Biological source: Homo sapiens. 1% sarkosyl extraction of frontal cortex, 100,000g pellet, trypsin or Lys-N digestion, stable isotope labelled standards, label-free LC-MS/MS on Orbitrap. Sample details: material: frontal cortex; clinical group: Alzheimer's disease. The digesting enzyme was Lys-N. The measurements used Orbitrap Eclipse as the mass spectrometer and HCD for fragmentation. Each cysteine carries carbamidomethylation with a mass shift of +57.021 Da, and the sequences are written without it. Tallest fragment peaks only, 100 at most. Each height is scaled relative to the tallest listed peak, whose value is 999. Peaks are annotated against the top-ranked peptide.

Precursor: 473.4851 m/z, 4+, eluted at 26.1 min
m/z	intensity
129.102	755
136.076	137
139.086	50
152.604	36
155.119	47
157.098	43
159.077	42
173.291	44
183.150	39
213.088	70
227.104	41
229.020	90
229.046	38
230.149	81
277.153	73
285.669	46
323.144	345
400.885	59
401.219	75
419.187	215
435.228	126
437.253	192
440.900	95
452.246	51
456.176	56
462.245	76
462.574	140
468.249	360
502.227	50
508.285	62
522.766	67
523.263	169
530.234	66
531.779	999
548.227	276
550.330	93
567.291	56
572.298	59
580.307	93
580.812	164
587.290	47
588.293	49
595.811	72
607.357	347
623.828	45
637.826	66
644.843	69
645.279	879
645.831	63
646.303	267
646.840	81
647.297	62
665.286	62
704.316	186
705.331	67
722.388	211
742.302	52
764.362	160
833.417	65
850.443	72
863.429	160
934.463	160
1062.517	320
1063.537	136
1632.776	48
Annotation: y3+ 419.187; y4+ 548.227; y5+ 645.279; y5++ 323.144; b9++ 531.779; b10++ 580.307; b11++ 623.828; b9-NH3++ 523.263; Y immonium 136.076
Candidates:
  KAVVYRETDPSPEERD (fairly high)
Elemental formula: C80H127N23O30; Backbone bonds with an ion: 5 of 15; Protein: Band 4.1-like protein 1 (EPB41L1, Q9H4G0); Species: Homo sapiens; Precursor neutral mass: 1889.911 Da; Order not shown by the fragments: K1-D9, E14-D16